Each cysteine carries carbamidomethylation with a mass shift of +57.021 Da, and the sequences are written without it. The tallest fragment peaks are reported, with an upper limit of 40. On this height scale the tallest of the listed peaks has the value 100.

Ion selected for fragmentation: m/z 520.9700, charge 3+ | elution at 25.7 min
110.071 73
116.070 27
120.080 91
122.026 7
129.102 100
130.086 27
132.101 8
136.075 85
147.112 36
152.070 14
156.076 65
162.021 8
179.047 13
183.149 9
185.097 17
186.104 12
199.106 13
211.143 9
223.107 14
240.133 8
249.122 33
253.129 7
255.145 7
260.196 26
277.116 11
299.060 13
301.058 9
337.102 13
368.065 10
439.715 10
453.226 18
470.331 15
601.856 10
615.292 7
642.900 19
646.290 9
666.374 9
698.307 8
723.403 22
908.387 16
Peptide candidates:
1. FEKSKEQLTPLIK | fairly confident
Molecular formula: C72H121N17O21
Calculated monoisotopic mass: 1559.8923 Da
Precursor mass error: -2.6 ppm
Share of listed intensity explained: 39%
Backbone bonds with an ion: 4 of 12
Neutral mass: 1559.888 Da
Order not fixed by the main ion series: F1-E2, K3-T9, P10-L11
Annotation: 147.112 is y(1) +K | 260.196 is y(2) +I | 470.331 is y(4) +PL | 642.900 is y(11)++ | 277.116 is b(2) +FE | 129.102 is y(1)-H2O | 130.086 is y(1)-NH3 | 249.122 is a(2) | 120.080 is imm. F

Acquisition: The analysed material came from Homo sapiens. Sample details: material: urine; clinical group: healthy; extract: endogenous peptide fraction (ultrafiltrate); fraction: fraction 7-9; method: LC-MS/MS, Q Exactive. Fragment ions were generated by HCD.